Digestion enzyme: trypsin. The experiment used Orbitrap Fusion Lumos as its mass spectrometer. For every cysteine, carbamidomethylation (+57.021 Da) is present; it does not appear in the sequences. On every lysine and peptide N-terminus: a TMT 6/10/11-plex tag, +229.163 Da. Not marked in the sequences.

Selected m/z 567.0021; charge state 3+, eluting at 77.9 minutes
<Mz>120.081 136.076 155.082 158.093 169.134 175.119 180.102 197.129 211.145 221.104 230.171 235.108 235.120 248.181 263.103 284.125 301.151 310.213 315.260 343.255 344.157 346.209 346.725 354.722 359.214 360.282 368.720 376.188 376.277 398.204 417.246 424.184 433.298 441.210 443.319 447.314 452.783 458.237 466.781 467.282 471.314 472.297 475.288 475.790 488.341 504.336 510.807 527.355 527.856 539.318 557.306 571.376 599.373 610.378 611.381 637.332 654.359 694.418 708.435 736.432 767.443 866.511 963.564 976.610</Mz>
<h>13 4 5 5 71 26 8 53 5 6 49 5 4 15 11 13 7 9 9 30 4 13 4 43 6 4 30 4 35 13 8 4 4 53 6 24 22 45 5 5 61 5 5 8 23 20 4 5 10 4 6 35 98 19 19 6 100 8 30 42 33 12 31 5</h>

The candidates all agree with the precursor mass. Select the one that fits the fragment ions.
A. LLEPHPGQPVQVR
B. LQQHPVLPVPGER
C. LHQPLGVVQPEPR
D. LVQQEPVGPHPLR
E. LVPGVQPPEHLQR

Best fit: B

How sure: 0.99
Assigned peaks: 175.119 -> y1+; 458.237 -> y4+; 557.306 -> y5+; 654.359 -> y6+; 767.443 -> y7+; 866.511 -> y8+; 963.564 -> y9+; 343.255 -> b1+; 471.314 -> b2+; 599.373 -> b3+; 736.432 -> b4+; 368.720 -> b4++; 417.246 -> b5++; 466.781 -> b6++; 158.093 -> y1-NH3+; 344.157 -> y3-NH3+; 441.210 -> y4-NH3+; 637.332 -> y6-NH3+; 315.260 -> a1+; 443.319 -> a2+; 571.376 -> a3+; 708.435 -> a4+; 155.082 -> internal-PG; 169.134 -> internal-PV-CO; 197.129 -> internal-PV; 211.145 -> internal-LP; 235.120 -> internal-HP; 284.125 -> internal-PGE; 310.213 -> internal-PVL; 230.171 -> cleaved tag; 467.282 -> b6++ 13C